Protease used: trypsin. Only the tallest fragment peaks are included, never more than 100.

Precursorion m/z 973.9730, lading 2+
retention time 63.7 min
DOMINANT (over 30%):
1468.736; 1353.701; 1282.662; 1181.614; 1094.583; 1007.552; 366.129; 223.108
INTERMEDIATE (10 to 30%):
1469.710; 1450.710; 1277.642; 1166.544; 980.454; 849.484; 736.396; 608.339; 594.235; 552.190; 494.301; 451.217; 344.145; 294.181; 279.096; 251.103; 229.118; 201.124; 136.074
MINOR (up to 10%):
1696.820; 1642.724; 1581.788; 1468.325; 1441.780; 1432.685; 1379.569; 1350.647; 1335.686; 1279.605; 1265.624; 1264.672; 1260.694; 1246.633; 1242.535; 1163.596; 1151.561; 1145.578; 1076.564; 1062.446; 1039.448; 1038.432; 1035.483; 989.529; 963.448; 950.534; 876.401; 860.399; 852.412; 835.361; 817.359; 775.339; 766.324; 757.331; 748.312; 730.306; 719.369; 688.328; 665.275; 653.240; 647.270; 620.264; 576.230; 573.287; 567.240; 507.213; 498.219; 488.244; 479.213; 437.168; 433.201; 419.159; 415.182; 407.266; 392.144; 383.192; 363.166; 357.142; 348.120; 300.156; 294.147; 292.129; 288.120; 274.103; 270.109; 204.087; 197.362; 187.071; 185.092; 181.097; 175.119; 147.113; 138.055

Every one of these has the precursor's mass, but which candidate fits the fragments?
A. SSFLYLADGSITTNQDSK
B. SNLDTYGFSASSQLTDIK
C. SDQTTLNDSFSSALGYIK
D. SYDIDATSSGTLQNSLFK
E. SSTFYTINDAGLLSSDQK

Option D. A count of matched b and y ions gives 1 for A, 1 for B, 1 for C, 21 for D and 1 for E.

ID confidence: 99%
Annotation: 136.074 [immonium Y] | 147.113 [y1] | 187.071 [internal DA] | 201.124 [internal SL] | 223.108 [a2] | 229.118 [internal DI] | 251.103 [b2] | 270.109 [internal DAT-H2O] | 279.096 [internal YD] | 288.120 [internal DAT] | 294.181 [y2] | 300.156 [internal IDA] | 344.145 [internal DID] | 348.120 [b3-H2O] | 366.129 [b3] | 407.266 [y3] | 415.182 [internal DIDA] | 451.217 [a4] | 479.213 [b4] | 494.301 [y4] | 576.230 [b5-H2O] | 594.235 [b5] | 608.339 [y5] | 647.270 [b6-H2O] | 665.275 [b6] | 719.369 [y6-NH3] | 736.396 [y6] | 748.312 [b7-H2O] | 766.324 [b7] | 849.484 [y7] | 950.534 [y8] | 989.529 [y9-H2O] | 1007.552 [y9] | 1076.564 [y10-H2O] | 1094.583 [y10] | 1163.596 [y11-H2O] | 1181.614 [y11] | 1265.624 [y12-NH3] | 1282.662 [y12] | 1335.686 [y13-H2O] | 1353.701 [y13] | 1450.710 [y14-H2O] | 1468.736 [y14] | 1696.820 [y16]